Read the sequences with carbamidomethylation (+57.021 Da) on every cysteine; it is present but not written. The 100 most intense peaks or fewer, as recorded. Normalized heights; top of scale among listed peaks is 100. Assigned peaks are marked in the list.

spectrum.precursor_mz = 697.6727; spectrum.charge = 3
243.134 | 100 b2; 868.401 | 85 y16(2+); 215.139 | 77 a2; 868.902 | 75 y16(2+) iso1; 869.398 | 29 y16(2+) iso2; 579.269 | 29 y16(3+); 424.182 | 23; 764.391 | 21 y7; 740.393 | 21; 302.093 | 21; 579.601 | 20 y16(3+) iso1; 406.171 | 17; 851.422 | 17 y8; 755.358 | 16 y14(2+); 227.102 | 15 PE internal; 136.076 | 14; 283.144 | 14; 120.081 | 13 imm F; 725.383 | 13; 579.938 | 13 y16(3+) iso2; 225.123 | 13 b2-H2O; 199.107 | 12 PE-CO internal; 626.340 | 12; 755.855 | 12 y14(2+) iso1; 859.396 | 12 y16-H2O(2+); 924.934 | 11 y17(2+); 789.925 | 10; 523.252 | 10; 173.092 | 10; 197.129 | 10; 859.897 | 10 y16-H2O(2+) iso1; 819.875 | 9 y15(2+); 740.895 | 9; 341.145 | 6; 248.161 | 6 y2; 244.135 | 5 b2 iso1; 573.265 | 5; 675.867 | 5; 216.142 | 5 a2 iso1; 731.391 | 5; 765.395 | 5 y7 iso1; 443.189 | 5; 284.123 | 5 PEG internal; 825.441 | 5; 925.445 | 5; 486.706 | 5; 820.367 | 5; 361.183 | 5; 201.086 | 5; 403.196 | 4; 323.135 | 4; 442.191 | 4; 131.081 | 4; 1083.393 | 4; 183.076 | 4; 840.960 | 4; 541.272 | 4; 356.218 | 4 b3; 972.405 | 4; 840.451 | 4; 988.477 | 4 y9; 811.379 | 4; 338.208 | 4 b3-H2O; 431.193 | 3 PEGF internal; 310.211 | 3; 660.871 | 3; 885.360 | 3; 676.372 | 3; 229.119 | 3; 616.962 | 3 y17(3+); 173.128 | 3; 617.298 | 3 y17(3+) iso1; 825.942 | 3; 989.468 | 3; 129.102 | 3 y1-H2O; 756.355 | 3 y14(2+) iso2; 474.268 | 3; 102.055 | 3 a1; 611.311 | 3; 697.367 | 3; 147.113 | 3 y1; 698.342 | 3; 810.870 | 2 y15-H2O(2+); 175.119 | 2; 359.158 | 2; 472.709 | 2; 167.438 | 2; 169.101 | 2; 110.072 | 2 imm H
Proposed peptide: ELLPEGFTSEHSPNGTFTK
P(correct): 0.99
Other contenders: none
PTMs: none
Molecular formula: C93H139N23O32
Monoisotopic mass: 2089.9956 Da
Share of listed intensity explained: 66%
Cleavages seen: 9 of 18
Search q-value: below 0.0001
Protein's organism: Liquorilactobacillus hordei
Neutral mass: 2089.996 Da

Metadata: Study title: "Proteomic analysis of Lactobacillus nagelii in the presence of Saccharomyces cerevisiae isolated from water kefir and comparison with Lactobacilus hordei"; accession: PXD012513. Proteins were subjected to digestion with trypsin. Tandem mass spectra were obtained on Q Exactive HF by means of HCD fragmentation.